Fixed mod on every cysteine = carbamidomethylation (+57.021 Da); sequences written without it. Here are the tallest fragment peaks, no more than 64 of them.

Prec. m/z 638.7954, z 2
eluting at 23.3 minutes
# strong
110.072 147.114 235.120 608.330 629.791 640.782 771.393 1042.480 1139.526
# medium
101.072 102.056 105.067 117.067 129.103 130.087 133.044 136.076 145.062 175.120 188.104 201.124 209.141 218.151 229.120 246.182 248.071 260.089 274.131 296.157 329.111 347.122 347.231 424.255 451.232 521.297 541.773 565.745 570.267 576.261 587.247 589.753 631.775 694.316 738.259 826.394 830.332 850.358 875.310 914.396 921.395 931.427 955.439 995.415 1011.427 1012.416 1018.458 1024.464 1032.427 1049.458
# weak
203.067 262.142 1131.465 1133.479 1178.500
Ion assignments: 102.056 is imm(E) | 110.072 is imm(H) | 129.103 is y1-18 | 130.087 is y1-17 | 147.114 is y1 | 201.124 is y2-17 | 218.151 is y2 | 235.120 is b2 | 565.745 is b11(2+) | 570.267 is y11(2+) | 629.791 is precursor-18(2+) | 826.394 is y8 | 955.439 is y9 | 1024.464 is y10-18 | 1042.480 is y10 | 1139.526 is y11
Candidate sequences: {"HPSEESADIAAK + a sodium ion in place of a proton (+21.982 Da) (site open)": 0.90}
Source protein: Pyrimidine-specific carbamoyl phosphate synthase-aspartate carbamoyl transferase (URA2, A0A1D8PTD1)
Position in protein: 2014-2025
Precursor neutral mass: 1275.576 Da

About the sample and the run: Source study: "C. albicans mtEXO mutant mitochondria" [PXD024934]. The sample was taken from Candida albicans. Sample conditions: material: isolated mitochondria; extract: FASP trypsin digest. The proteins underwent trypsin digestion. Fragmentation: HCD; instrument: LTQ Orbitrap Elite.